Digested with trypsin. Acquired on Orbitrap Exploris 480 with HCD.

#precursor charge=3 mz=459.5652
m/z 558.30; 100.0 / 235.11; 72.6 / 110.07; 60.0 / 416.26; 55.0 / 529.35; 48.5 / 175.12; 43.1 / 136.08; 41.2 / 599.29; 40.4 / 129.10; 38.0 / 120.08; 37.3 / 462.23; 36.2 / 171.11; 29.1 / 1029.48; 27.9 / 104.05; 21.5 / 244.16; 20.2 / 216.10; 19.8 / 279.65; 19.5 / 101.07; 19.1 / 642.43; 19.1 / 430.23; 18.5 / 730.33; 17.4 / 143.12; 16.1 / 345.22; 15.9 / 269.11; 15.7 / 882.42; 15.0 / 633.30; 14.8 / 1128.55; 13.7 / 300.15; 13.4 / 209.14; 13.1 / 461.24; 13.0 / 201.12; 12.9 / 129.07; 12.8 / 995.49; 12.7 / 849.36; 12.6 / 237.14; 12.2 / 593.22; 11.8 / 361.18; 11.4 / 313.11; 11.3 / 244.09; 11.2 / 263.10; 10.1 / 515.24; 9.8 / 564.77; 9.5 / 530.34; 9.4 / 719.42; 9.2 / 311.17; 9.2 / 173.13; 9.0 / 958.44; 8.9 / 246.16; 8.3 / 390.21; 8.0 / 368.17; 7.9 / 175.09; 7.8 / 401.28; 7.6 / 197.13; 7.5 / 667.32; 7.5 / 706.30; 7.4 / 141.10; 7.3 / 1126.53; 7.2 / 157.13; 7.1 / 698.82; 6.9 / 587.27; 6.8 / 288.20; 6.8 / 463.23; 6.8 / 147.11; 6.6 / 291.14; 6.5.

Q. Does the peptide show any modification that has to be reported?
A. Negative.

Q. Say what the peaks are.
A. 101.07 = imm. Q; 120.08 = imm. F; 175.12 = y1; 216.10 = a2; 244.09 = b2; 279.65 = y5 2+; 313.11 = b3-H2O; 390.21 = y3; 461.24 = y4; 558.30 = y5; 593.22 = b5; 706.30 = b6

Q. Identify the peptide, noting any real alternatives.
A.
#1 NESFDILPASQR | almost certain, 99%
Another precursor seems to contribute: LGASLMHVADIMHTGER (4+, m/z 460.23): 171.11 = b2; 361.18 = y3; 462.23 = y4; 599.29 = y5; 730.33 = y6; 958.44 = y8; 995.49 = b10; 1029.48 = y9; 1128.55 = y10